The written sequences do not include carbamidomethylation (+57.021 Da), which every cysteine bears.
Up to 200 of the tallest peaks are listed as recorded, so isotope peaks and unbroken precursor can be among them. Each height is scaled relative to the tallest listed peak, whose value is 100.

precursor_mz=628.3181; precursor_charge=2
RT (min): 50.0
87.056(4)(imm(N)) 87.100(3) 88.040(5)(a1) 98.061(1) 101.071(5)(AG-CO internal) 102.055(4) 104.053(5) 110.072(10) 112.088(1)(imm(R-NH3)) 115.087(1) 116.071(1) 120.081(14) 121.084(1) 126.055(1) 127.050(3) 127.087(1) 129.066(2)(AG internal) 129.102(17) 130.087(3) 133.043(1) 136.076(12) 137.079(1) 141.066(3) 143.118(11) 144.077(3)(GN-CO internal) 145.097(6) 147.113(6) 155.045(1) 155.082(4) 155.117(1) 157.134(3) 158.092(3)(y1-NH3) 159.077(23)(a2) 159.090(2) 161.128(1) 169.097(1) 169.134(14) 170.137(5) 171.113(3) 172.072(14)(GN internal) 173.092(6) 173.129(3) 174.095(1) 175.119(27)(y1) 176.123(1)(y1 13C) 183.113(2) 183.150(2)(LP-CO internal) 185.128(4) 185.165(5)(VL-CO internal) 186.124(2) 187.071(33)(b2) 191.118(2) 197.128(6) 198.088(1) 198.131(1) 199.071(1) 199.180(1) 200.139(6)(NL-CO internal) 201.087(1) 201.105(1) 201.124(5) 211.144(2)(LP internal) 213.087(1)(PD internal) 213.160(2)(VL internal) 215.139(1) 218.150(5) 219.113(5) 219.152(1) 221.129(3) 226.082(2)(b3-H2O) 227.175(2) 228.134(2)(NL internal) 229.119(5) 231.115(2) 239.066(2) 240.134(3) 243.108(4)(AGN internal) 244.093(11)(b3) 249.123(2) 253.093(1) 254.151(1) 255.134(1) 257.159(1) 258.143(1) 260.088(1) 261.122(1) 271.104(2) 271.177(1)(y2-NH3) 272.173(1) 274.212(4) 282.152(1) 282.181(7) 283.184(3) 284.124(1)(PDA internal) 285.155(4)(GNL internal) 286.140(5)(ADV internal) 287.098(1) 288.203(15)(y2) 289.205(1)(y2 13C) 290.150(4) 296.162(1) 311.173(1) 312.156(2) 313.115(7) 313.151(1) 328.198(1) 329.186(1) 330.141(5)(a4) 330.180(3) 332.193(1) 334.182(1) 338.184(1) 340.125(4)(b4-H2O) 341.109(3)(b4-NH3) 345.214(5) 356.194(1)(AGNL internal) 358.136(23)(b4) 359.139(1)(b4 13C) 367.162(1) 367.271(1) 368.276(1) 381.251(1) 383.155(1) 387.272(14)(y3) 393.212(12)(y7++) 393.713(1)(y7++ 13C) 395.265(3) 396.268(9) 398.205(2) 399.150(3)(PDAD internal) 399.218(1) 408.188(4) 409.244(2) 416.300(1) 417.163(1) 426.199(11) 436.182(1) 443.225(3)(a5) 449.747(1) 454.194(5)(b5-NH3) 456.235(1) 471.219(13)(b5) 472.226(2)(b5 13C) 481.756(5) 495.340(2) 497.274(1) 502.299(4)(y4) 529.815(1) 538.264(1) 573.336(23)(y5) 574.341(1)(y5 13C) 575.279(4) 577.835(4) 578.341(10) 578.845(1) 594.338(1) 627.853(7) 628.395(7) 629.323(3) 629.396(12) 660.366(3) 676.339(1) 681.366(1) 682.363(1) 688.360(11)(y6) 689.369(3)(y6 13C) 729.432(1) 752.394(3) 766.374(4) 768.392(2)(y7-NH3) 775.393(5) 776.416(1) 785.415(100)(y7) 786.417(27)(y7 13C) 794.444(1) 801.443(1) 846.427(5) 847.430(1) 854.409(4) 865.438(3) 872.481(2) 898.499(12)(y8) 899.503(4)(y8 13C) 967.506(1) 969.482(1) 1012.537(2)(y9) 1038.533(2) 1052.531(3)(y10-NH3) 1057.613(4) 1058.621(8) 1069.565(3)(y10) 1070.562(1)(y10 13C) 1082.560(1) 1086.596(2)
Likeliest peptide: DAGNLPDADVLR, very high, 99%
PTMs: none
Formula: C52H86N16O20
Calculated monoisotopic mass: 1254.6204 Da
Precursor mass error: +1.0 ppm
Backbone bonds with an ion: 10 of 11
Taxon: Myxococcus xanthus

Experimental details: The sample comes from Myxococcus xanthus DK 1622. The sample: strain: DK1622 derivative. Digestion enzyme: trypsin. What were the spectra measured on? Q Exactive.